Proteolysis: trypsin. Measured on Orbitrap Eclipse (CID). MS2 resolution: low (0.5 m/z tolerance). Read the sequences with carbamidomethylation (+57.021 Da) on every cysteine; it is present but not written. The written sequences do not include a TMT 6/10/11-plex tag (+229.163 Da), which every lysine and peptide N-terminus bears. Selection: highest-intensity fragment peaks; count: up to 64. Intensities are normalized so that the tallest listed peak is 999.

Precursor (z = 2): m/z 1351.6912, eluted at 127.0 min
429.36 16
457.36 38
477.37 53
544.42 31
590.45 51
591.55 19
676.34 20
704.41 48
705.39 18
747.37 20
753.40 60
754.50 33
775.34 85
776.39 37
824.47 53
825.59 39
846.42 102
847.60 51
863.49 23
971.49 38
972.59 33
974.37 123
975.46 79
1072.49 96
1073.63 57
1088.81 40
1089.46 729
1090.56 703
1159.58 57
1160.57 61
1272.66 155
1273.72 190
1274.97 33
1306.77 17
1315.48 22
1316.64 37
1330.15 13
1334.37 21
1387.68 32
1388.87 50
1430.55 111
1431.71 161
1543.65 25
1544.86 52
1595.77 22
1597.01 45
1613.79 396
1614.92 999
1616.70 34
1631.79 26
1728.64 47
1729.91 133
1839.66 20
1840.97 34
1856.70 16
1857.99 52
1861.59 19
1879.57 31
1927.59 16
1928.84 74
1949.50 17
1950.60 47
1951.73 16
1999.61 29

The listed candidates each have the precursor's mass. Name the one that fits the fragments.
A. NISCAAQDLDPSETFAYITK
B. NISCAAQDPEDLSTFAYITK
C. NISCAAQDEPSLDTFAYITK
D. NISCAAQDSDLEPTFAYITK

B.

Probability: 99%
Peak identities: 457.36 b2, 477.37 y2, 544.42 b3, 590.45 y3, 591.55 y3 13C, 676.34 a4, 704.41 b4, 705.39 b4 13C, 747.37 a5, 753.40 y4, 754.50 y4 13C, 775.34 b5, 776.39 b5 13C, 824.47 y5, 846.42 b6, 847.60 b6 13C, 971.49 y6, 974.37 b7, 975.46 b7 13C, 1072.49 y7 or b8-NH3, 1089.46 b8, 1159.58 y8, 1272.66 y9, 1315.48 b10, 1387.68 y10, 1430.55 b11, 1543.65 b12, 1595.77 y12-H2O, 1613.79 y12